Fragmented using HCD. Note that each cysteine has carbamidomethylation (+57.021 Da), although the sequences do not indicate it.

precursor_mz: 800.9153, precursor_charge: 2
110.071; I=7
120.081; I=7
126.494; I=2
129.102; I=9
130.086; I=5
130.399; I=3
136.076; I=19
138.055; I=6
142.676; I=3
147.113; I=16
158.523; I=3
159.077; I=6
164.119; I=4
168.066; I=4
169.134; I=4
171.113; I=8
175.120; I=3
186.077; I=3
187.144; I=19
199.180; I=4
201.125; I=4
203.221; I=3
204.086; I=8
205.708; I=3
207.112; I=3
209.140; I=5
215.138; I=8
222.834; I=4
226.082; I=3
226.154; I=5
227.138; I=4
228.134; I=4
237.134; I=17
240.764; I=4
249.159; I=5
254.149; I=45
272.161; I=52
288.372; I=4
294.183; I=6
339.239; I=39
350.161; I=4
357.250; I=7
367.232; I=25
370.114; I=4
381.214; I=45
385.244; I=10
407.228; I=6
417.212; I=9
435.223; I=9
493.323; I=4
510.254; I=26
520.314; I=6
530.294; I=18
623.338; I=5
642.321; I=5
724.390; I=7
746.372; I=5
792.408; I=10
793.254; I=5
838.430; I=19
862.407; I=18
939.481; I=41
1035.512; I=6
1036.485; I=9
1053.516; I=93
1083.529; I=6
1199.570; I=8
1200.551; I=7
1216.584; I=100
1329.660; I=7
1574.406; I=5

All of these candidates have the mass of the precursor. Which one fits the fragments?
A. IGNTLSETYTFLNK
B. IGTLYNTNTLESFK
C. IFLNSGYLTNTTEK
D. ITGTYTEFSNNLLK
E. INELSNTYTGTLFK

IGTLYNTNTLESFK, labeled B.

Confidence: very high
Fragment annotation: {"imm. F": 120.081, "y1-H2O": 129.102, "y1-NH3": 130.086, "imm. Y": 136.076, "y1": 147.113, "int(GT)": 159.077, "b2": 171.113, "int(TL-CO)": 187.144, "int(TL)": 215.138, "b3-H2O": 254.149, "b3": 272.161, "y2": 294.183, "a4": 357.250, "b4-H2O": 367.232, "y3": 381.214, "b4": 385.244, "int(GTLY)": 435.223, "y4": 510.254, "b5-H2O": 530.294, "y5": 623.338, "y6": 724.390, "b7-NH3": 746.372, "p-NH3²⁺": 792.408, "y7": 838.430, "y8": 939.481, "y9-H2O": 1035.512, "y9-NH3": 1036.485, "y9": 1053.516, "y10-NH3": 1199.570, "y10": 1216.584, "y11": 1329.660}